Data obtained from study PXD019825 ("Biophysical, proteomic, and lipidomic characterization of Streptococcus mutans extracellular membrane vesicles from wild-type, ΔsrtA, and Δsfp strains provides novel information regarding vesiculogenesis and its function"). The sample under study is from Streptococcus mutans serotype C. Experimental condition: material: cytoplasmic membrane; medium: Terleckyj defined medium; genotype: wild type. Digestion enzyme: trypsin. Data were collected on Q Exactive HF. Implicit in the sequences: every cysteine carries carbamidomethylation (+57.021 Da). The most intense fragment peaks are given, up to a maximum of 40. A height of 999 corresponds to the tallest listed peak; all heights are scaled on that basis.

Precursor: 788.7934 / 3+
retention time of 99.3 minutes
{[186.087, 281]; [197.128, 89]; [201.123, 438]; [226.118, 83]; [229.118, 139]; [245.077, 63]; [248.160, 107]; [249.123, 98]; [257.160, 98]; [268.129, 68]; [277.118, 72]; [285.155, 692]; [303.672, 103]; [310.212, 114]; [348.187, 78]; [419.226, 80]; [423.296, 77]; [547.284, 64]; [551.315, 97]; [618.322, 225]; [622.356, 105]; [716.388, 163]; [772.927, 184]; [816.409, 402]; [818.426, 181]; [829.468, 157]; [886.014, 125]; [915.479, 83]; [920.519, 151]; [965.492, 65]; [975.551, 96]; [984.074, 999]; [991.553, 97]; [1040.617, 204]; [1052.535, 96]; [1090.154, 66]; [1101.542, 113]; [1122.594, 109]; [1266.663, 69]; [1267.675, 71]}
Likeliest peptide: NAVLPVLLLGNGASTAAVTASIRR
Probability: 90%
Formula: C103H182N32O31
Mass error: -2.7 ppm
Explained intensity: 58%
Bonds covered: 7 of 23
Taxon: Streptococcus mutans
Measured neutral mass: 2363.358 Da
Interpreted peaks: 716.388 (y15^2+); 772.927 (y16^2+); 829.468 (y17^2+); 886.014 (y18^2+); 984.074 (y20^2+); 1040.617 (y21^2+); 1090.154 (y22^2+); 186.087 (b2); 285.155 (b3); 975.551 (y20-NH3^2+); 268.129 (b3-NH3); 257.160 (a3); 197.128 (internal PV); 201.123 (internal VT); 310.212 (internal VLP); 423.296 (internal LPVL)
Probable second peptide in the scan: DIFENSDYITIHVPLNDETK, 3+, precursor 788.38. Ions: 229.118 (b2); 248.160 (y2); 816.409 (y7); 915.479 (y8); 1052.535 (y9); 1266.663 (y11)